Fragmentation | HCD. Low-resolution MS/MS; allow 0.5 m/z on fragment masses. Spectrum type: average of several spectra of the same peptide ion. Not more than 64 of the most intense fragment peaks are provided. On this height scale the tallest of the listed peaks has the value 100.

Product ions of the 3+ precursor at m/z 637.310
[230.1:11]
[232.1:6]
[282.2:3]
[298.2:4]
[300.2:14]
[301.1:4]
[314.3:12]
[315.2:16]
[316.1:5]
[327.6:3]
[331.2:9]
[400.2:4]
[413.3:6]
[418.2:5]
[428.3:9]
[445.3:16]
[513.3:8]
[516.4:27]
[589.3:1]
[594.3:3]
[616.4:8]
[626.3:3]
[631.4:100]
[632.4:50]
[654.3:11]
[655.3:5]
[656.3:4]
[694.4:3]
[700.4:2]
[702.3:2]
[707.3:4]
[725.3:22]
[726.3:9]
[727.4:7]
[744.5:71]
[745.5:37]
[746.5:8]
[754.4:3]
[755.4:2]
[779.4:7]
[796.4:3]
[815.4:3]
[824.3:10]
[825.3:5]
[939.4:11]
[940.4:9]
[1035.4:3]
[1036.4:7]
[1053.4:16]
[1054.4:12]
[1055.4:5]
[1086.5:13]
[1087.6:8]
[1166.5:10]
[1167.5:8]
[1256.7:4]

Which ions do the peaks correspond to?
314.3 (y3-H2O) | 315.2 (y3-NH3) | 428.3 (y4-NH3) | 445.3 (y4) | 516.4 (y5) | 631.4 (y6) | 632.4 (y6 iso1) | 654.3 (b6) | 655.3 (b6 iso1) | 707.3 (b7-H2O) | 725.3 (b7) | 726.3 (b7 iso1) | 744.5 (y7) | 745.5 (y7 iso1) | 796.4 (a8) | 824.3 (b8) | 825.3 (b8 iso1) | 939.4 (b9) | 1035.4 (b10-H2O) | 1036.4 (b10-NH3) | 1053.4 (b10) | 1054.4 (b10 iso1) | 1086.5 (y10) | 1087.6 (y10 iso1) | 1166.5 (b11) | 1167.5 (b11 iso1) | 1256.7 (y12)

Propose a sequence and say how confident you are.
YGMAAC[Carbamidomethyl]AVDNLIDALQGK 99%

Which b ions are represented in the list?
b6, b7, b8, b9, b10 and b11.